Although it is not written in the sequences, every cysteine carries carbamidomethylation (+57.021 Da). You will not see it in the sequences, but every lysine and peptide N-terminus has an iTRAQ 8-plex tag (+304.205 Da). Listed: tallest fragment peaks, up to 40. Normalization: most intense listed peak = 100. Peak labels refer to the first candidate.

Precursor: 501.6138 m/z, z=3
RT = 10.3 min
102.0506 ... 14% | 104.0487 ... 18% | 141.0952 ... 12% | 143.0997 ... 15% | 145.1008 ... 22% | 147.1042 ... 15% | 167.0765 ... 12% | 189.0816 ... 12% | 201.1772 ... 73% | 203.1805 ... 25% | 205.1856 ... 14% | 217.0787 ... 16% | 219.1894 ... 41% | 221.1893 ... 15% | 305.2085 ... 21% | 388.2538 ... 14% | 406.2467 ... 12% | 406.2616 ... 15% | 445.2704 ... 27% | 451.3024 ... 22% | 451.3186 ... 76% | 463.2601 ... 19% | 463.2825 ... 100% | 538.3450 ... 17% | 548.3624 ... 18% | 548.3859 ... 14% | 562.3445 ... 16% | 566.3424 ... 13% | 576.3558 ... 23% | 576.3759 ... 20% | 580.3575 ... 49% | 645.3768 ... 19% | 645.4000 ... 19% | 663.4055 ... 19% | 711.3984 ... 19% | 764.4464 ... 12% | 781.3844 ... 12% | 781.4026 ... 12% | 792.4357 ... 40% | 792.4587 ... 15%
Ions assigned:
463.2825: b2+
451.3186: y1+
580.3575: y2+
792.4357: b5+
445.2704: b2-H2O+
576.3558: b3+
663.4055: b4+
645.3768: b4-H2O+
711.3984: y3+
548.3624: a3+
562.3445: y2-H2O+
406.2616: b1+
764.4464: a5+
First choice: TGISEMEK
Posterior probability: 99%
Error: -5.0 ppm
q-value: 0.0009
Measured neutral mass: 1501.820 Da
Order taken from the database: none

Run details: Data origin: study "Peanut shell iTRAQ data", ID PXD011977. Origin (species): Arachis hypogaea. Sample details: run type: fraction series; material: shell; extract: high-pH reversed-phase peptide fraction; itraq channels: mixed treatment conditions. For digestion, trypsin was used. These spectra were measured on TripleTOF 5600.